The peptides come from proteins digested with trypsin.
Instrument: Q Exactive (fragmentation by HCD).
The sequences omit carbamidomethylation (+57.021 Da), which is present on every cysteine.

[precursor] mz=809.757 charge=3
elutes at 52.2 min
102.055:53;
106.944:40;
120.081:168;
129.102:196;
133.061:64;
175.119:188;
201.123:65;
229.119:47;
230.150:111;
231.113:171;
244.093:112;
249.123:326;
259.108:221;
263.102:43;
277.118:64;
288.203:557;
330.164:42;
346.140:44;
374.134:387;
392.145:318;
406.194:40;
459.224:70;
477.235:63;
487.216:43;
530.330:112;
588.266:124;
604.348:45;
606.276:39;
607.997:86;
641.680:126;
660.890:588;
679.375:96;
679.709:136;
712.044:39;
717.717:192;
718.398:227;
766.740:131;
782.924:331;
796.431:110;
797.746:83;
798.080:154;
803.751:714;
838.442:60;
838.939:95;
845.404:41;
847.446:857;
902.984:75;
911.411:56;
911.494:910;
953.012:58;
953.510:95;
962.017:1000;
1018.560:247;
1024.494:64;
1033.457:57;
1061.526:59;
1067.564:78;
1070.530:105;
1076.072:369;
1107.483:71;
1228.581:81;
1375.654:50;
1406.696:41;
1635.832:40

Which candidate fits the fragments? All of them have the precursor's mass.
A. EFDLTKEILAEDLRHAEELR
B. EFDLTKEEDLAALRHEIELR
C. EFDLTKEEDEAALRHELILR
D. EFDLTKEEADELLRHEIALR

EFDLTKEEDLAALRHEIELR, listed as B. A count of matched b and y ions gives 12 for A, 18 for B, 15 for C and 14 for D.

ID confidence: 99%
Peak assignments: 175.119 y1 | 288.203 y2 | 530.330 y4 | 796.431 y6 | 604.348 y10 2+ | 660.890 y11 2+ | 718.398 y12 2+ | 782.924 y13 2+ | 847.446 y14 2+ | 911.494 y15 2+ | 962.017 y16 2+ | 1018.560 y17 2+ | 679.375 y17 3+ | 1076.072 y18 2+ | 717.717 y18 3+ | 766.740 y19 3+ | 277.118 b2 | 392.145 b3 | 606.276 b5 | 1107.483 b9 | 1070.530 b18 2+ | 838.442 y14-H2O 2+ | 838.939 y14-NH3 2+ | 902.984 y15-NH3 2+ | 953.012 y16-H2O 2+ | 953.510 y16-NH3 2+ | 1067.564 y18-NH3 2+ | 259.108 b2-H2O | 374.134 b3-H2O | 487.216 b4-H2O | 588.266 b5-H2O | 845.404 b7-H2O | 1061.526 b18-H2O 2+ | 102.055 a1 | 249.123 a2 | 803.751 parent-H2O 3+ | 201.123 internal DL-CO | 229.119 internal DL | 230.150 internal TK | 263.102 internal FD | 330.164 internal DLT | 477.235 internal FDLT | 120.081 Imm-F | 679.709 y17 3+ 13C